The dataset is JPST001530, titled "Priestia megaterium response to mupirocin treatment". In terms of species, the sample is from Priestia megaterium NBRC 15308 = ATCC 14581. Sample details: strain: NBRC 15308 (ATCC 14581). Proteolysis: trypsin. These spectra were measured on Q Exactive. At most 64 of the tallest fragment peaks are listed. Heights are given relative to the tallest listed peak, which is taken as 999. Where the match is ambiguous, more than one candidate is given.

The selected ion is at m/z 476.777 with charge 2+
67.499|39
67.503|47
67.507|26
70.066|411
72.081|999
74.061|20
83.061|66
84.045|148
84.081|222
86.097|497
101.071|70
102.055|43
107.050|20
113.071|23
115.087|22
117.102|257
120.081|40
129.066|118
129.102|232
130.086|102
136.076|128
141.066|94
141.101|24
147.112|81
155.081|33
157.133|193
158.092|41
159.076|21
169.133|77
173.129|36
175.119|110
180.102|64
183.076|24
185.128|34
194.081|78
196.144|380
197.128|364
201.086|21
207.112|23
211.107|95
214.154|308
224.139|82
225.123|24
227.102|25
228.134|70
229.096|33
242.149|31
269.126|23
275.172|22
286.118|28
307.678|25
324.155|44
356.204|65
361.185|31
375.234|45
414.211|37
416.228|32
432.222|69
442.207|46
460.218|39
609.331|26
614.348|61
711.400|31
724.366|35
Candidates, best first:
1) QLPPEIQK (high)
Modified residues: none
Chemical formula: C43H73N11O13
Calculated monoisotopic mass: 951.5389 Da
Intensity explained: 38%
Cleavages seen: 4 of 7
Protein match: Binding--dependent transport system inner membrane component family protein (BG04_2997, A0A0B6ARR5)
Protein's organism: Priestia megaterium
Order not shown by the fragments: Q1-L2, P4-I6
Fragment matches:
70.07  P immonium
84.05  E-H2O immonium
84.08  K-NH3 immonium
86.10  L/I immonium
101.07  a1
102.06  E immonium
129.10  y1-H2O
130.09  y1-NH3
147.11  y1
214.15  a2
224.14  b2-H2O
225.12  b2-NH3
242.15  b2
275.17  y2
307.68  y5²⁺
324.16  internal PPE
356.20  y6²⁺
614.35  y5
711.40  y6